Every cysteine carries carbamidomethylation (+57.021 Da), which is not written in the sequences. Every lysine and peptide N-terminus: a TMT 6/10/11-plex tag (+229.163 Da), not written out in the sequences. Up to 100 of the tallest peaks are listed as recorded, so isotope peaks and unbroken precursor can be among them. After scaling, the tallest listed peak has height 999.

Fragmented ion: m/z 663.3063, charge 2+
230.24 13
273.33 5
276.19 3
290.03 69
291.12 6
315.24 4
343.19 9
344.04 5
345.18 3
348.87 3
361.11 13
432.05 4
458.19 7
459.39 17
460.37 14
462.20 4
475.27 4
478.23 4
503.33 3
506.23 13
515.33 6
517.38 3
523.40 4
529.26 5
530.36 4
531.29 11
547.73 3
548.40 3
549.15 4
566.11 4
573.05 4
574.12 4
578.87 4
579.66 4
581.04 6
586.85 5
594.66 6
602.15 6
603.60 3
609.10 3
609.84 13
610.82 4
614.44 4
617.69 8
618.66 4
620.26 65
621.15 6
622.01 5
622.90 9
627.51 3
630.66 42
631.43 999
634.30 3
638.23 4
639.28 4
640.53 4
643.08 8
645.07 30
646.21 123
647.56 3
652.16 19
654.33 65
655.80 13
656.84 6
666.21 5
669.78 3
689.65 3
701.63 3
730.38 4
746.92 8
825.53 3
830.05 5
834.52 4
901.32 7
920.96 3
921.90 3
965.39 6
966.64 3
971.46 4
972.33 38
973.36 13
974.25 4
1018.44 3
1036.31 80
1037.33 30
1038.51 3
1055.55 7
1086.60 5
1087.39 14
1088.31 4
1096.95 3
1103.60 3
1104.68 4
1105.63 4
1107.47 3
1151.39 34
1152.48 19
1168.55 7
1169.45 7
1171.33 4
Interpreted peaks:
290.03  y2
654.33  precursor-H2O++
1036.31  b8
1037.33  b8 M+1
1151.39  b9
1152.48  b9 M+1
Proposed sequence: MAM(ox)SPASDDR - 75%; alternatively M(ox)AMSPASDDR - 10%
Protein match: Glypican-1 (Gpc1, Q9QZF2) | Protein's organism: Mus musculus

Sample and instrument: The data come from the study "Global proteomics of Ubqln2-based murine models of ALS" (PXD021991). The study covers Homo sapiens and Mus musculus. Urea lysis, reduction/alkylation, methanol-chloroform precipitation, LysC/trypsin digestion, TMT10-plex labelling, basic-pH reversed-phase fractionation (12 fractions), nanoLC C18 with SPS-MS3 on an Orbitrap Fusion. Recorded for this sample: material: hippocampus; tmt channels: Ubqln2 knockout and wild type littermates mixed; method: TMT10-plex SPS-MS3, Orbitrap Fusion; fraction: 9. Peptides were generated by digestion with trypsin. Frag. method: CID. Low-resolution MS/MS; allow 0.5 m/z on fragment masses.